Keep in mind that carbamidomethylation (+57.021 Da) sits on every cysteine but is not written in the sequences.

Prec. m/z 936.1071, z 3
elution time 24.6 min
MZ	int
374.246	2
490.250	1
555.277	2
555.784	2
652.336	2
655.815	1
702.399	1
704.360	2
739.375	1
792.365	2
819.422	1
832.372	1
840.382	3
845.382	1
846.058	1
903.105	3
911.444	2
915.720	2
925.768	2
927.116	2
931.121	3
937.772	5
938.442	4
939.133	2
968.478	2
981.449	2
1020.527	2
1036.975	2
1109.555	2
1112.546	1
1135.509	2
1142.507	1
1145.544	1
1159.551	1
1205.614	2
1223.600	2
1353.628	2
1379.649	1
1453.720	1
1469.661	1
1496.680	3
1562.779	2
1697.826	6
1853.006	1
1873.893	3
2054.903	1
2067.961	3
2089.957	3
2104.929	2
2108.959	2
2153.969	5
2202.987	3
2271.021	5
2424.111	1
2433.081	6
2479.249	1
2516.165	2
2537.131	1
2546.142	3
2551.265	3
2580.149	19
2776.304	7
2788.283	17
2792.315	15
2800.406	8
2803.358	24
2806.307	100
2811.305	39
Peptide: ILFYDSEQDKEQSNPYM[+15.9949]VLDIDK
Estimated confidence: fairly high
PTMs: oxidation on M17 | Formula: C124H188N28O44S | Explained intensity: 43% | Bonds covered: 10 of 22 | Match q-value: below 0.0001 | Residues the ladder does not order: E7-Q12, P15-M17, V18-L19, D20-K23
Fragment ions: 374.25 b3, 490.25 y4, 555.28 y9^2, 555.78 y9^2 iso1, 652.34 b5, 655.82 y11^2, 702.40 y6, 739.38 b6, 792.37 b13^2, 840.38 b14-H2O^2, 1109.56 y9, 1135.51 y19^2, 1223.60 y10, 1496.68 b12, 2067.96 y17, 2104.93 b17, 2433.08 y20, 2580.15 y21, 2806.31 precursor

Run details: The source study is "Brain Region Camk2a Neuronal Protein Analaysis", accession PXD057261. Source species: Mus musculus. Sample details: extract: BONCAT-labelled protein enrichment (DBCO beads). Enzyme used for proteolysis: trypsin. Which instrument? timsTOF Pro.